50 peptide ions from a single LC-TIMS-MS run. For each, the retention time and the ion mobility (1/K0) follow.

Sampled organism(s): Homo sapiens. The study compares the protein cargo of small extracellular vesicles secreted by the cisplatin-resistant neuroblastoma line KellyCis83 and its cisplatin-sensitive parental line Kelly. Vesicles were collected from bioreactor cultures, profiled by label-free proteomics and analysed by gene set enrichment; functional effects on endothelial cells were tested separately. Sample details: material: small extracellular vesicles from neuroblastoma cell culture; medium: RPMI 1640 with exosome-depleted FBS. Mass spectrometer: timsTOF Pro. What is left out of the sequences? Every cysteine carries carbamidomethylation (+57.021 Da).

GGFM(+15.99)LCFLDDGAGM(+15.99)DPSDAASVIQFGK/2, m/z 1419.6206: 52.9 min, 1/K0 1.359
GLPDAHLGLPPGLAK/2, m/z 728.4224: 34.6 min, 1/K0 1.021
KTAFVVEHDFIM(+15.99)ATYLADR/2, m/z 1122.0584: 37.2 min, 1/K0 1.228
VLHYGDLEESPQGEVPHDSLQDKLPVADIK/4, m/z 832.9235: 34.5 min, 1/K0 1.021
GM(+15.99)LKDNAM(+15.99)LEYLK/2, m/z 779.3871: 22.3 min, 1/K0 1.021
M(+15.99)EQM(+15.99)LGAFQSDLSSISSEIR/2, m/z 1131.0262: 45.9 min, 1/K0 1.220
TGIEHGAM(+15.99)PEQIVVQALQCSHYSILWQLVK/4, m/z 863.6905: 55.8 min, 1/K0 1.054
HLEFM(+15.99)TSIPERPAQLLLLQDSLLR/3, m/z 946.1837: 49.9 min, 1/K0 1.020
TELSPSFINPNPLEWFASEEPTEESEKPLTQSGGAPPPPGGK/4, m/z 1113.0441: 55.2 min, 1/K0 1.198
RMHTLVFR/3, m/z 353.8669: 13.5 min, 1/K0 0.744
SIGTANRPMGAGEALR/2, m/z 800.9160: 17.3 min, 1/K0 1.051
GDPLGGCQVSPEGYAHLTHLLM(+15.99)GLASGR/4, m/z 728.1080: 47.2 min, 1/K0 0.938
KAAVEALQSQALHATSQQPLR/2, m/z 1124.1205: 25.2 min, 1/K0 1.327
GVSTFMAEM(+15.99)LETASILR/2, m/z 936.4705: 47.9 min, 1/K0 1.125
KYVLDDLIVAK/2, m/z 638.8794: 34.2 min, 1/K0 0.942
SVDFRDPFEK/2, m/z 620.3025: 29.1 min, 1/K0 0.906
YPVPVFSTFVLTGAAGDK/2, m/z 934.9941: 52.2 min, 1/K0 1.133
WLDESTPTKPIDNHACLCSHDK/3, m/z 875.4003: 21.0 min, 1/K0 0.979
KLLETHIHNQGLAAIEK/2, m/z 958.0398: 20.3 min, 1/K0 1.155
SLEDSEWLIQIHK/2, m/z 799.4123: 37.1 min, 1/K0 1.095
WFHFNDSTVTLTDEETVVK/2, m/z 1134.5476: 41.2 min, 1/K0 1.232
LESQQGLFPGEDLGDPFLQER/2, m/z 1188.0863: 49.4 min, 1/K0 1.246
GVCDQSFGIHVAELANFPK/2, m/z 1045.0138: 42.5 min, 1/K0 1.197
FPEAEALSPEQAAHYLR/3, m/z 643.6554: 36.1 min, 1/K0 0.913
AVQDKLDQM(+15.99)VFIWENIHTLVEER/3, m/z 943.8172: 48.1 min, 1/K0 1.108
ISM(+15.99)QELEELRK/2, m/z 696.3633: 20.3 min, 1/K0 0.977
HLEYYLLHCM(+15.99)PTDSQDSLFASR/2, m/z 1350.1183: 36.0 min, 1/K0 1.316
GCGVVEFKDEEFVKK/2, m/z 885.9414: 22.8 min, 1/K0 1.131
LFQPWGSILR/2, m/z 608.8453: 46.3 min, 1/K0 0.904
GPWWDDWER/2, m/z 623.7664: 42.8 min, 1/K0 0.890
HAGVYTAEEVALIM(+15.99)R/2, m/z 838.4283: 29.0 min, 1/K0 1.073
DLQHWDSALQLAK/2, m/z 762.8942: 36.9 min, 1/K0 1.027
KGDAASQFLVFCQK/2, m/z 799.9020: 31.5 min, 1/K0 1.021
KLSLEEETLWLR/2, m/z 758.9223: 38.6 min, 1/K0 1.016
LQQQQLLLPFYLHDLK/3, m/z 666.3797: 47.2 min, 1/K0 0.932
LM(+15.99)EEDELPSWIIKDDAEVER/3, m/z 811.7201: 41.3 min, 1/K0 0.924
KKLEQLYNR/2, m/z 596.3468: 10.2 min, 1/K0 0.898
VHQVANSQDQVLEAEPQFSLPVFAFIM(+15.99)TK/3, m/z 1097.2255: 56.9 min, 1/K0 1.076
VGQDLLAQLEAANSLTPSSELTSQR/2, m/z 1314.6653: 49.6 min, 1/K0 1.308
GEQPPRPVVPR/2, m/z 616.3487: 14.1 min, 1/K0 0.905
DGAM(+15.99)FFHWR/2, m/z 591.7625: 31.9 min, 1/K0 0.887
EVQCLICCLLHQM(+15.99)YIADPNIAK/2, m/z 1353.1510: 49.8 min, 1/K0 1.340
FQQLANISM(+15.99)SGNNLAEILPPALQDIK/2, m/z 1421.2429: 54.9 min, 1/K0 1.367
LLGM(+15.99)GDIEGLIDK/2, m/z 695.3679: 40.6 min, 1/K0 0.973
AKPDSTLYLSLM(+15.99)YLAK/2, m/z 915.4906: 41.9 min, 1/K0 1.113
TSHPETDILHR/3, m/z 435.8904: 12.7 min, 1/K0 0.713
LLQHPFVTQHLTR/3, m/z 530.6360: 20.1 min, 1/K0 0.840
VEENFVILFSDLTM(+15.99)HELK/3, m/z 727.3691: 56.7 min, 1/K0 0.982
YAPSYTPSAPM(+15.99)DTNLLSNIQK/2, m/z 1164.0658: 36.8 min, 1/K0 1.230
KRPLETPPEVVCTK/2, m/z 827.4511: 15.8 min, 1/K0 1.059